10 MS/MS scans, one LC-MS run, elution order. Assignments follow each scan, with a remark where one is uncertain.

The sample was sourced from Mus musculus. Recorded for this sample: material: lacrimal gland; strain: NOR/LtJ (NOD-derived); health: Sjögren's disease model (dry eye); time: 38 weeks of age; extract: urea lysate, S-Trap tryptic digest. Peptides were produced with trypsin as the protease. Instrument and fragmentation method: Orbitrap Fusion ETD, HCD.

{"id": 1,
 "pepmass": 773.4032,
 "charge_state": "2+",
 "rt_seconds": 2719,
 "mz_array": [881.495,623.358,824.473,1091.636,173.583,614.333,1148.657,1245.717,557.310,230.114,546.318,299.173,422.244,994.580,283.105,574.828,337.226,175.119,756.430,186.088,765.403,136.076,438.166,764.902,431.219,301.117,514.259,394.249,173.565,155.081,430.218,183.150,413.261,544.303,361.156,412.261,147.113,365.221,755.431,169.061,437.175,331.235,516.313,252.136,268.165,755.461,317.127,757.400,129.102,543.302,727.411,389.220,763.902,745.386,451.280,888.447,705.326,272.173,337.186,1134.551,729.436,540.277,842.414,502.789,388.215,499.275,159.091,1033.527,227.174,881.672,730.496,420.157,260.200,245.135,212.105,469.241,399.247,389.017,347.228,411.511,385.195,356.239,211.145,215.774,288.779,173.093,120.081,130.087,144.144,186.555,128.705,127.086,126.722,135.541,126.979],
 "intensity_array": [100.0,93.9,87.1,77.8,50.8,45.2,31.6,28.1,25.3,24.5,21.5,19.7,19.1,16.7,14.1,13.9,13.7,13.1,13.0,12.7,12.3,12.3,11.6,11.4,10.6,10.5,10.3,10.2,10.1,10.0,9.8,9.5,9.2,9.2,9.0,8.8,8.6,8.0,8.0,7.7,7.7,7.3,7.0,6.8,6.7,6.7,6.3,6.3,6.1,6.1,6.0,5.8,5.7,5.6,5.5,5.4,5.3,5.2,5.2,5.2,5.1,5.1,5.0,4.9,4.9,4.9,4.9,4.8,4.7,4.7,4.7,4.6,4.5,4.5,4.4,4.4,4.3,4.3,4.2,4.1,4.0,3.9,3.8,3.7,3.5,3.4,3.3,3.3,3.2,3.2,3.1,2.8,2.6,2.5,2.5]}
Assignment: QGIINPFPAC(mmts)KGVR
Estimated probability: 0.75
Peak assignments:
175.119,y1+
1134.551,y10+
186.088,b2+
299.173,b3+
412.261,b4+
623.358,b6+
169.061,b2-NH3+
394.249,b4-H2O+
764.902,prec-NH3++
120.081,imm F
765.403,prec-NH3++ isotope

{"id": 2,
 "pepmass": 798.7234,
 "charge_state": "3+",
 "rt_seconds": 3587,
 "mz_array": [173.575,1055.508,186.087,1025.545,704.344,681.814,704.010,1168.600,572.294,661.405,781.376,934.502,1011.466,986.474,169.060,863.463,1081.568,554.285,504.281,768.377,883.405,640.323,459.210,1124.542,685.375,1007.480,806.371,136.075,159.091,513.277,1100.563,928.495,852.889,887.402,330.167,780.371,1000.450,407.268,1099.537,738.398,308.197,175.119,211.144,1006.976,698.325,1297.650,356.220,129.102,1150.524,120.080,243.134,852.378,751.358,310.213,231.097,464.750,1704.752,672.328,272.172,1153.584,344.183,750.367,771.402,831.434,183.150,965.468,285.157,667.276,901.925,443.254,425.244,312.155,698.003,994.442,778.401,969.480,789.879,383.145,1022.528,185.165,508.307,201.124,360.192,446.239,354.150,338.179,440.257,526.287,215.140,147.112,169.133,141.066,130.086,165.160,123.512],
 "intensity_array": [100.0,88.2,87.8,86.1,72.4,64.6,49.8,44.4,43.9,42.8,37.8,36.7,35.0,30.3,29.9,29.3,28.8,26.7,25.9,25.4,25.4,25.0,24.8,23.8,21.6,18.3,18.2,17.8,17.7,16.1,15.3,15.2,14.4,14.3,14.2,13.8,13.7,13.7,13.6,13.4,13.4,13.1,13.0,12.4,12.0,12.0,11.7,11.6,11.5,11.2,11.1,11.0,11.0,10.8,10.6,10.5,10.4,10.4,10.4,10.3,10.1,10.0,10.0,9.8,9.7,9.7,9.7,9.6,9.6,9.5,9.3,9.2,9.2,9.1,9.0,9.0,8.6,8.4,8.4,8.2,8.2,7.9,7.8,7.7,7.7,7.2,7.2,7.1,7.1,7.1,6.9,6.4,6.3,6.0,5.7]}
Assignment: GQVPPLVTTEC(mmts)VIQDQGHSSPR
Estimated probability: 0.99
Modifications: methylthio (MMTS) blocking on C11
Elemental formula: C100H164N30O34S2
Bonds covered: 13 of 21
Organism: Mus musculus
Peak assignments:
175.119,y1+
272.172,y2+
446.239,y4+
640.323,y6+
768.377,y7+
883.405,y8+
1011.466,y9+
1124.542,y10+
852.378,y15++
901.925,y16++
1006.976,y18++
1055.508,y19++
704.010,y19+++
186.087,b2+
285.157,b3+
750.367,y7-H2O+
751.358,y7-NH3+
994.442,y9-NH3+
169.060,b2-NH3+
308.197,PPL internal
310.213,PLV internal
407.268,VPPL internal
704.344,y19+++ isotope
1007.480,y18++ isotope

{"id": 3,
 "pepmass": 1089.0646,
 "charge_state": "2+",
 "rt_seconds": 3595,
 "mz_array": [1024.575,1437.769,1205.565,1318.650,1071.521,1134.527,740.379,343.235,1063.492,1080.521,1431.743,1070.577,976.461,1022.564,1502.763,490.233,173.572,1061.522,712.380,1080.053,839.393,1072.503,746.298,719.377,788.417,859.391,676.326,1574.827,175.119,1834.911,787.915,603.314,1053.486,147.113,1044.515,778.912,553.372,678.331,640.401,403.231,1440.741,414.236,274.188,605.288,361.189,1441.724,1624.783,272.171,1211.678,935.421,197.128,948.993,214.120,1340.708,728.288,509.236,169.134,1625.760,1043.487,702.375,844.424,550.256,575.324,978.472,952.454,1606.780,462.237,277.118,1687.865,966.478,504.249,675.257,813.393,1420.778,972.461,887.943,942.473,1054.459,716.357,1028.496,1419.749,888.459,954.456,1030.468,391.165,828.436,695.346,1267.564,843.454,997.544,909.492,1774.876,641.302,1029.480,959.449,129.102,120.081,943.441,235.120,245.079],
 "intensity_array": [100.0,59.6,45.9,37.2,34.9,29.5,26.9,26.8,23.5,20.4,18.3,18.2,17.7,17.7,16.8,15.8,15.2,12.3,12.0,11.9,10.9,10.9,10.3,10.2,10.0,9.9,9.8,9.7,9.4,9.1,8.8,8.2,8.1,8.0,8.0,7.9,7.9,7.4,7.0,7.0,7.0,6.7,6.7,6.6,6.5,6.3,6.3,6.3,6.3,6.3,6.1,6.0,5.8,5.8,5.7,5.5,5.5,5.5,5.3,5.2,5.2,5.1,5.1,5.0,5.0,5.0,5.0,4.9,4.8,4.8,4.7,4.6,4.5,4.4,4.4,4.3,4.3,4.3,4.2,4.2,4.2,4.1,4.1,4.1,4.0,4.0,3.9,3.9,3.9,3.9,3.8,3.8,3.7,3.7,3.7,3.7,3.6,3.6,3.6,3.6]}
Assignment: VNFEIHPEGENISASPLPVK
Estimated probability: 0.99
Modifications: none
Elemental formula: C98H153N25O31
Bonds covered: 11 of 19
Organism: Mus musculus
Peak assignments:
147.113,y1+
343.235,y3+
553.372,y5+
640.401,y6+
1211.678,y12+
1340.708,y13+
1437.769,y14+
719.377,y14++
1574.827,y15+
787.915,y15++
214.120,b2+
361.189,b3+
490.233,b4+
603.314,b5+
740.379,b6+
966.478,b8+
1624.783,b15+
1834.911,b17+
129.102,y1-H2O+
1419.749,y14-H2O+
778.912,y15-H2O++
1134.527,b10-H2O+
1606.780,b15-H2O+
462.237,a4+
575.324,a5+
712.380,a6+
1080.053,prec-H2O++
391.165,NFE internal
504.249,NFEI internal
120.081,imm F
788.417,y15++ isotope

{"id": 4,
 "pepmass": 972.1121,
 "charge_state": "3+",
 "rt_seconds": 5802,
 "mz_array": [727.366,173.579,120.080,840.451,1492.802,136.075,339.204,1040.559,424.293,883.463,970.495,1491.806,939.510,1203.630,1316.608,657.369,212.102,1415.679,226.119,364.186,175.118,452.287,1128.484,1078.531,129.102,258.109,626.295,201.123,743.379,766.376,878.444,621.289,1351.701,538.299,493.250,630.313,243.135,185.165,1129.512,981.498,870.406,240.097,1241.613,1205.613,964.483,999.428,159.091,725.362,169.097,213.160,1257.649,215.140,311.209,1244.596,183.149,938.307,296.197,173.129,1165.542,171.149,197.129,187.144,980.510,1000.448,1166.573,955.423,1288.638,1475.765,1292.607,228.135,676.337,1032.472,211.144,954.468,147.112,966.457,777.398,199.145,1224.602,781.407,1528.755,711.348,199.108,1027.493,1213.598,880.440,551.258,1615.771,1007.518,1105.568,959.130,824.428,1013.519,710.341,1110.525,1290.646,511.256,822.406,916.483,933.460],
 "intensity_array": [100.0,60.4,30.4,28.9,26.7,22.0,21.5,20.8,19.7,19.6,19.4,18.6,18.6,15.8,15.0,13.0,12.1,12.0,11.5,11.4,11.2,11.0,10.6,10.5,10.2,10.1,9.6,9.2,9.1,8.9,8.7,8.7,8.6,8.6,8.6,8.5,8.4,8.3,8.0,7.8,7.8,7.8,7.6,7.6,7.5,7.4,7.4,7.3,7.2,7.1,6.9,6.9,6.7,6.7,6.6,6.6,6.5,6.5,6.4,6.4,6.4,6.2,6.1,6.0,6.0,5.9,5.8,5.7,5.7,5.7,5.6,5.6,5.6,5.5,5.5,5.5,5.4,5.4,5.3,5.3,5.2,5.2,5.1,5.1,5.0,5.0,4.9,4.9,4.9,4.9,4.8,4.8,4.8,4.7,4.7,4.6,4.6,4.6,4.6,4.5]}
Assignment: NPTGDGQSLEELSSC(mmts)FYTVIPHNFGR
Estimated probability: 0.90
Modifications: methylthio (MMTS) blocking on C15
Elemental formula: C126H188N34O42S2
Bonds covered: 12 of 25
Organism: Mus musculus
Peak assignments:
175.118,y1+
493.250,y4+
630.313,y5+
727.366,y6+
364.186,y6++
840.451,y7+
939.510,y8+
1040.559,y9+
1203.630,y10+
212.102,b2+
870.406,b9+
999.428,b10+
1128.484,b11+
710.341,y6-NH3+
1292.607,y23-H2O++
511.256,FYTV internal
120.080,imm F
136.075,imm Y

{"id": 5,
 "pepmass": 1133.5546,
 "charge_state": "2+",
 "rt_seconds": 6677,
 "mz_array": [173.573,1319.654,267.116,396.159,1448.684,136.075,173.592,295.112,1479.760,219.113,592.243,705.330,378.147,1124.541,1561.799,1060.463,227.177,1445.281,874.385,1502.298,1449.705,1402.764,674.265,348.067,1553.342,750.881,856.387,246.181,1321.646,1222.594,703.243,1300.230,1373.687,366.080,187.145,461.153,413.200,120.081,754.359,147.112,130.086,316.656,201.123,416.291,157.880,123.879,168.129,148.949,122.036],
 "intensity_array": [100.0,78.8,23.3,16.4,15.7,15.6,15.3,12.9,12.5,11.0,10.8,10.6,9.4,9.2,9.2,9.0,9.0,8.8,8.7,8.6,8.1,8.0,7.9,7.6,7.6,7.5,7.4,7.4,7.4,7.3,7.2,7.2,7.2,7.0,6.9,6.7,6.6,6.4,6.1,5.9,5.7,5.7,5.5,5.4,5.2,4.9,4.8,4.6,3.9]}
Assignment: LLC(mmts)ESLLEPGC(mmts)QLESLWIK
Estimated probability: 0.90
Modifications: methylthio (MMTS) blocking on C3 and methylthio (MMTS) blocking on C11
Elemental formula: C100H164N22O29S4
Bonds covered: 7 of 18
Organism: Mus musculus
Peak assignments:
147.112,y1+
1222.594,y10+
1319.654,y11+
1448.684,y12+
1561.799,y13+
227.177,b2+
592.243,b5+
705.330,b6+
130.086,y1-NH3+
1124.541,prec-H2O++
348.067,C(mmts)ES-H2O internal
366.080,C(mmts)ES internal
674.265,PGC(mmts)QLE internal

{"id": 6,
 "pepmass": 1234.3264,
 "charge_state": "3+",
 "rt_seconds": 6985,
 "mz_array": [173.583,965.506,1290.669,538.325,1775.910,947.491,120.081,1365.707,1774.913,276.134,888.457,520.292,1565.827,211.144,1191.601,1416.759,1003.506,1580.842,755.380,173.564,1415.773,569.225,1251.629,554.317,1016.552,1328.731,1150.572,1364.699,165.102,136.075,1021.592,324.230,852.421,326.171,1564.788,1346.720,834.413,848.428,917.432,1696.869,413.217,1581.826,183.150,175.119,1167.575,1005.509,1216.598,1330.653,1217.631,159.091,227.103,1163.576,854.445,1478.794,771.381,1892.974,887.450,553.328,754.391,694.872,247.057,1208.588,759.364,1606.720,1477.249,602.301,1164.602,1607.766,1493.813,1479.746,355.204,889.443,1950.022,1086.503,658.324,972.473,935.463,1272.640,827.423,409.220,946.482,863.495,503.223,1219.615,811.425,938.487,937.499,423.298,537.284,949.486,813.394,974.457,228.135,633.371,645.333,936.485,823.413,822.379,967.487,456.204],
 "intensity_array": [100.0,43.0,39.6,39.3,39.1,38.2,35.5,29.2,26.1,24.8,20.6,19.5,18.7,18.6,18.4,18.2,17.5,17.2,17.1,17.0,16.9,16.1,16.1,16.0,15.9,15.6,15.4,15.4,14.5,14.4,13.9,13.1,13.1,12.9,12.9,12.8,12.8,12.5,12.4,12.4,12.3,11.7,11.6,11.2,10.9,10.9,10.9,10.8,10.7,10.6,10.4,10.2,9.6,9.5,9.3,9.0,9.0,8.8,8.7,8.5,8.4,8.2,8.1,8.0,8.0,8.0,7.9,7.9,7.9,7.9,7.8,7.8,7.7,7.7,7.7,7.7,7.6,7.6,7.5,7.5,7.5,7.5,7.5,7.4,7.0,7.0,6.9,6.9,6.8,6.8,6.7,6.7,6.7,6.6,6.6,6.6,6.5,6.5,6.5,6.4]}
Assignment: ASHIQLDSLPEVPLLVDVPC(mmts)LSAQLDDSILNIVK
Estimated probability: 0.90
Modifications: methylthio (MMTS) blocking on C20
Elemental formula: C164H274N40O52S2
Bonds covered: 10 of 33
Organism: Mus musculus
Peak assignments:
1328.731,y12+
1415.773,y13+
1774.913,y16+
937.499,y17++
409.220,b4+
537.284,b5+
852.421,b8+
965.506,b9+
1191.601,b11+
1290.669,b12+
1416.759,y26-NH3++
834.413,b8-H2O+
947.491,b9-H2O+
324.230,PLL internal
326.171,PEV internal
423.298,VPLL internal
538.325,PLLVD internal
1775.910,y16+ isotope

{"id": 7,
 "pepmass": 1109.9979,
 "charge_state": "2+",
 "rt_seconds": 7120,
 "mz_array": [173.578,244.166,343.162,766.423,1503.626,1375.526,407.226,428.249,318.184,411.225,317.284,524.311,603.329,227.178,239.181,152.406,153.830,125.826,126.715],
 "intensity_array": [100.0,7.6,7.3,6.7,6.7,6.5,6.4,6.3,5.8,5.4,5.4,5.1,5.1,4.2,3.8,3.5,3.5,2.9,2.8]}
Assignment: LGDGLFLQC(mmts)C(mmts)EEVAELYPK
Estimated probability: 0.90
Modifications: methylthio (MMTS) blocking on C9 and methylthio (MMTS) blocking on C10
Elemental formula: C97H151N21O30S4
Bonds covered: 5 of 18
Organism: Mus musculus
Peak assignments:
244.166,y2+
407.226,y3+
1375.526,y11+
1503.626,y12+
343.162,b4+

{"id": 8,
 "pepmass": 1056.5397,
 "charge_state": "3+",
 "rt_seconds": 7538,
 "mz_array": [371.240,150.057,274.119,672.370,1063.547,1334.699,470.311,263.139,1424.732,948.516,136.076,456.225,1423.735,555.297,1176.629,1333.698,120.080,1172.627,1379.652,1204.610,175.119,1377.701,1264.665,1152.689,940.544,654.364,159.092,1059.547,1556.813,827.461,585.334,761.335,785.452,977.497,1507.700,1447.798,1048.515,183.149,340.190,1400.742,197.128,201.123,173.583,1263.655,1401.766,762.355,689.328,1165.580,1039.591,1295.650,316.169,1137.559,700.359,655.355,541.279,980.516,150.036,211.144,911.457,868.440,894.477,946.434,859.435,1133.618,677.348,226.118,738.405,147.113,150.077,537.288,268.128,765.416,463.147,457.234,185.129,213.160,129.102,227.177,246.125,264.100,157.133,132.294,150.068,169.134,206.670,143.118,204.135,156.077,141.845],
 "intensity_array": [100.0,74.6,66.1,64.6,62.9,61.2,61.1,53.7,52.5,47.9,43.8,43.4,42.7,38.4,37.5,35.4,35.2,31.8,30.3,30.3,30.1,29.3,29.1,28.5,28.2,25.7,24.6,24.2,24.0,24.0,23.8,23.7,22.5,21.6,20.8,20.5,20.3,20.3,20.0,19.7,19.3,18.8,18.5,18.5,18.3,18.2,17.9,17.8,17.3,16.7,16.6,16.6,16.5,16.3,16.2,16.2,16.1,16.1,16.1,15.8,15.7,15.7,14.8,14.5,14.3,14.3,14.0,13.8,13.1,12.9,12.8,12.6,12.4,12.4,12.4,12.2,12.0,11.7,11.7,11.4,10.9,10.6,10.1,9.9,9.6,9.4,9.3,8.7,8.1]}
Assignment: SWLSVVPLESLSSYLENSIDYLSDVPVR
Estimated probability: 0.90
Modifications: none
Elemental formula: C144H223N33O47
Bonds covered: 12 of 27
Organism: Mus musculus
Peak assignments:
175.119,y1+
371.240,y3+
470.311,y4+
585.334,y5+
785.452,y7+
948.516,y8+
1063.547,y9+
1176.629,y10+
1263.655,y11+
1377.701,y12+
274.119,b2+
672.370,b6+
456.225,b4-H2O+
555.297,b5-H2O+
654.364,b6-H2O+
246.125,a2+
136.076,imm Y
159.092,imm W

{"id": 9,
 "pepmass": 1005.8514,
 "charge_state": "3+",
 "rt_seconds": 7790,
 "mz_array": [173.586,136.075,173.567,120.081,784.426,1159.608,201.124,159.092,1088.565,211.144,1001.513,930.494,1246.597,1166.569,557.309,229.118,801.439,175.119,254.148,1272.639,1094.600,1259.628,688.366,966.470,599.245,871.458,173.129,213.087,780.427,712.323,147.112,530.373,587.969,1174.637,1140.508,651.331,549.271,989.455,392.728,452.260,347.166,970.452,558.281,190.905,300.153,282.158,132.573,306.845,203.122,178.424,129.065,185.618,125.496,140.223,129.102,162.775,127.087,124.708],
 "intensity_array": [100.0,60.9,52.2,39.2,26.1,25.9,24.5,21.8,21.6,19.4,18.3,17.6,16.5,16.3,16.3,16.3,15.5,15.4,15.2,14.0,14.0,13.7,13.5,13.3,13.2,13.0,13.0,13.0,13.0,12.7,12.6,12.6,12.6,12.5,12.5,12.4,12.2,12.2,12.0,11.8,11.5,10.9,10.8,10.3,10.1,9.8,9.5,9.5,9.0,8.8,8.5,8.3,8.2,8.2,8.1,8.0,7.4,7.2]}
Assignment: SLEPPLFPLDMFNELLASAELEVVGER
Estimated probability: 0.90
Modifications: none
Elemental formula: C137H215N31O43S
Bonds covered: 9 of 26
Peak assignments:
175.119,y1+
688.366,y6+
801.439,y7+
930.494,y8+
1001.513,y9+
1088.565,y10+
1159.608,y11+
201.124,b2+
784.426,b7+
173.129,a2+
120.081,imm F

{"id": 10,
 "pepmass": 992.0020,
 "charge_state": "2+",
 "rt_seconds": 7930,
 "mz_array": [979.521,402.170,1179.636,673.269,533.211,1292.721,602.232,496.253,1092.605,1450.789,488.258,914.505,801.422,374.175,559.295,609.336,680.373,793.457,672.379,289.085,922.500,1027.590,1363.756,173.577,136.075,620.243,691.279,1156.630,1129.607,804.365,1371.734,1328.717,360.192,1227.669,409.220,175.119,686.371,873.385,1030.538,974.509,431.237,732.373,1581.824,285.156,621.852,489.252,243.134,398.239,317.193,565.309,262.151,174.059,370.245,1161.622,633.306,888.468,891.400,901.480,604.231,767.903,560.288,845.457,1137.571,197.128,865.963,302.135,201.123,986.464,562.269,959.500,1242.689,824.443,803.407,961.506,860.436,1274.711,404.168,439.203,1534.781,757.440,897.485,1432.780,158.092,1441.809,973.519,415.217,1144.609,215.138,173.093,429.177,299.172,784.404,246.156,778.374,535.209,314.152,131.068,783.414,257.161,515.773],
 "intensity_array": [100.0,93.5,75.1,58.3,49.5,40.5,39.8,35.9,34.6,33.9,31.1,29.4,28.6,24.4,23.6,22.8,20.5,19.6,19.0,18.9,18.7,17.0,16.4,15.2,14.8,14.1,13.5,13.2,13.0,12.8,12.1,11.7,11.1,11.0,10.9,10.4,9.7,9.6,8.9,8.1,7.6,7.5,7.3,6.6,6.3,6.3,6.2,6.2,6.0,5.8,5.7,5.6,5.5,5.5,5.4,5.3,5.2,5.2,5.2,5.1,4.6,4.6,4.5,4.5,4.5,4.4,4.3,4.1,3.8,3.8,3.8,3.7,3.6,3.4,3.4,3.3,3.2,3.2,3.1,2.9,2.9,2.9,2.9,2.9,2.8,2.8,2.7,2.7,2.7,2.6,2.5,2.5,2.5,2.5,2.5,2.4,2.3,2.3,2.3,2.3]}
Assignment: (ac)-MDLMSALSLGELALSFSR
Estimated probability: 0.99
Modifications: acetylation on the N-terminus
Elemental formula: C86H143N21O28S2
Bonds covered: 17 of 17
Organism: Mus musculus
Peak assignments:
175.119,y1+
262.151,y2+
409.220,y3+
496.253,y4+
609.336,y5+
680.373,y6+
793.457,y7+
922.500,y8+
979.521,y9+
1092.605,y10+
1179.636,y11+
1292.721,y12+
1363.756,y13+
1450.789,y14+
1581.824,y15+
174.059,b1+
289.085,b2+
402.170,b3+
533.211,b4+
620.243,b5+
691.279,b6+
804.365,b7+
891.400,b8+
158.092,y1-NH3+
961.506,y9-H2O+
1161.622,y11-H2O+
1274.711,y12-H2O+
1432.780,y14-H2O+
602.232,b5-H2O+
673.269,b6-H2O+
873.385,b8-H2O+
986.464,b9-H2O+
374.175,a3+
201.123,LS internal
215.138,EL-CO internal
243.134,EL internal
Likely also present: IGVGAPVYMAAVLEYLTAEILELAGNAAR (3+), giving y2+ 246.156, y3+ 317.193, b5+ 398.239, y4+ 431.237, y5+ 488.258, y6+ 559.295, y7+ 672.379, y8+ 801.422, b9+ 888.468, y9+ 914.505, b10+ 959.500, y10+ 1027.590, b11+ 1030.538, b12+ 1129.607, y11+ 1156.630, y12+ 1227.669, b13+ 1242.689, y13+ 1328.717, b14+ 1371.734, y14+ 1441.809